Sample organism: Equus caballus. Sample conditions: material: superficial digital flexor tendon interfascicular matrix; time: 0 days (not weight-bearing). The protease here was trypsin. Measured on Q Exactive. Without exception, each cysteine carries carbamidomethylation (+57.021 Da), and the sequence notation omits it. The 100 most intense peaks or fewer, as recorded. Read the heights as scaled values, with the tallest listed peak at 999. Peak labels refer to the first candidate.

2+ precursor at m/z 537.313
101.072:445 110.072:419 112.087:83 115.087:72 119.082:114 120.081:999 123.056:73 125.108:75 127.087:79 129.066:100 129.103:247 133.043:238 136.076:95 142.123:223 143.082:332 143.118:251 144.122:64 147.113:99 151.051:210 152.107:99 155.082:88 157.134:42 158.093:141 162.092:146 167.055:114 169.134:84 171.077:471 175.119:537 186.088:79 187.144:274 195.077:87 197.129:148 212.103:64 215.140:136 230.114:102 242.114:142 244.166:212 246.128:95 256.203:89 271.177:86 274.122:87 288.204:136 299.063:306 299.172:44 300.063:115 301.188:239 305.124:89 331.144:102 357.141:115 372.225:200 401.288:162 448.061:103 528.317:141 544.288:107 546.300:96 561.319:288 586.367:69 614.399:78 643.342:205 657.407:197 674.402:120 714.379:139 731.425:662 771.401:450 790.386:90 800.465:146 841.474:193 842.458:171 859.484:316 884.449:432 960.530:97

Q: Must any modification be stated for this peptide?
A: No modifications to list.

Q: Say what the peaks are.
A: 175.119 = y1; 288.204 = y2; 401.288 = y3; 561.319 = y4; 674.402 = y5; 731.425 = y6; 859.484 = y7; 960.530 = y8; 215.140 = b2; 158.093 = y1-NH3; 271.177 = y2-NH3; 544.288 = y4-NH3; 842.458 = y7-NH3; 197.129 = b2-H2O; 187.144 = a2; 299.172 = QGI internal; 331.144 = GIC internal; 101.072 = immonium Q; 112.087 = immonium R-NH3; 133.043 = immonium C(cam)

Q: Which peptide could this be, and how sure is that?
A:
#1 LTQGICLLR - 99%

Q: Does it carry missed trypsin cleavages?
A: No missed sites.

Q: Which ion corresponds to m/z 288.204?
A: The identity of the m/z 288.204 peak is y2: the last 2 residues (LR), charge 1+.

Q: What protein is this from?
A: CD34 molecule (CD34, F6S1S0), residues 181 to 189.

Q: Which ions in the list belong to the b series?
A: b2.